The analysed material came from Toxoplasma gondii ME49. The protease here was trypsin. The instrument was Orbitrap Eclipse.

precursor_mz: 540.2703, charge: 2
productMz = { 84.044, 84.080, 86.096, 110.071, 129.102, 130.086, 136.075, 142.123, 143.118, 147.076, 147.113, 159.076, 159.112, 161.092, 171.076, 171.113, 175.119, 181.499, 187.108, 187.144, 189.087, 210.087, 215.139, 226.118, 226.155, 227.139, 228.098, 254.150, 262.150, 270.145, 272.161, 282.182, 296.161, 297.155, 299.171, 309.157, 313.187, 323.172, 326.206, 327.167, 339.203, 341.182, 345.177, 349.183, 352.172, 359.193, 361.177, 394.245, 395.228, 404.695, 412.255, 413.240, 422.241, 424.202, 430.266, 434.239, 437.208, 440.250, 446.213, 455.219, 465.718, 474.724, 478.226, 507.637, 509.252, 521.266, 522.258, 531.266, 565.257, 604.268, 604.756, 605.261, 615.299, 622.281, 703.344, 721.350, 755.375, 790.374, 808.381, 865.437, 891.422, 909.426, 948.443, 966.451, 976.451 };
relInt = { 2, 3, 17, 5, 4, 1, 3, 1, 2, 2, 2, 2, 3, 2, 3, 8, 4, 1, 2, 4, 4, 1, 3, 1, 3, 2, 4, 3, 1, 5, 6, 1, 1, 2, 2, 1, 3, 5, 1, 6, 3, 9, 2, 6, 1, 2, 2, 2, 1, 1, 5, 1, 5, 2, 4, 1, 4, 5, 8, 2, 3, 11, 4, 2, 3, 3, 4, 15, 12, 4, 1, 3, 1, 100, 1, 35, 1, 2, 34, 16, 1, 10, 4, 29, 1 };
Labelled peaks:
175.119  y1
262.150  y2
349.183  y3
478.226  y4
565.257  y5
622.281  y6
721.350  y7
361.177  y7^2+
808.381  y8
404.695  y8^2+
909.426  y9
455.219  y9^2+
966.451  y10
171.113  b2
272.161  b3
359.193  b4
604.268  y6-H2O
605.261  y6-NH3
703.344  y7-H2O
352.172  y7-H2O^2+
790.374  y8-H2O
891.422  y9-H2O
446.213  y9-H2O^2+
948.443  y10-H2O
474.724  y10-H2O^2+
254.150  b3-H2O
341.182  b4-H2O
440.250  b5-H2O
143.118  a2
531.266  parent-H2O^2+
159.076  int. GT
159.112  int. SV-CO
161.092  int. TS-CO
171.076  int. TS-H2O
187.108  int. SV
189.087  int. TS
345.177  int. GTSV
84.044  immonium E-H2O
86.096  immonium L/I
Rank 1: LGTSVGSESSR (near certain, 99%)
Modified residues: none
Formula: C42H74N14O19
Precursor mass error: +0.5 ppm
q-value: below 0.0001
Source protein: Uncharacterized protein (TGME49_239400, A0A125YXW8)
Species: Toxoplasma gondii
Precursor neutral mass: 1078.526 Da